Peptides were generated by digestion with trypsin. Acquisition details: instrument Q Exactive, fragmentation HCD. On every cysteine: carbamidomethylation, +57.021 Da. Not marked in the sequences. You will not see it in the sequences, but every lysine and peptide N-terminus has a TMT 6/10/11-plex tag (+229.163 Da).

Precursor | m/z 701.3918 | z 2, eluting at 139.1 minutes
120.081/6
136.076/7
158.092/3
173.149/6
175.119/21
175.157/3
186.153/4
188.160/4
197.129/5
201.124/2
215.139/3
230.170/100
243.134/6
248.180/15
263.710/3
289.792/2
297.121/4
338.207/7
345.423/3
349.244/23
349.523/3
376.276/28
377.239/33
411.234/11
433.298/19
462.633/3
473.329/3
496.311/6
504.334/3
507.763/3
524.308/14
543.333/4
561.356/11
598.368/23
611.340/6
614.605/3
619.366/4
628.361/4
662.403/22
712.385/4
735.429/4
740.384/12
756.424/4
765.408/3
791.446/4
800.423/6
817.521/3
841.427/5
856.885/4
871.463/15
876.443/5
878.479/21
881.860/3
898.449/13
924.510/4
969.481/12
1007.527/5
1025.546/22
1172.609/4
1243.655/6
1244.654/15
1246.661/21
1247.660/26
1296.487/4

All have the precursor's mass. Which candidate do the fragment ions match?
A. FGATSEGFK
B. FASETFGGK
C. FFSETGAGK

C - FFSETGAGK.

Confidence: 0.99
Assignments: imm. F (120.081), tag ion (230.170), a1 (349.244), y1 (376.276), b1 (377.239), y2 (433.298), a2 (496.311), y3 (504.334), b2 (524.308), y4 (561.356), b3 (611.340), y5 (662.403), a4 (712.385), b4 (740.384), y6 (791.446), b5 (841.427), y7 (878.479), b6 (898.449), b7 (969.481), y8-H2O (1007.527), y8 (1025.546)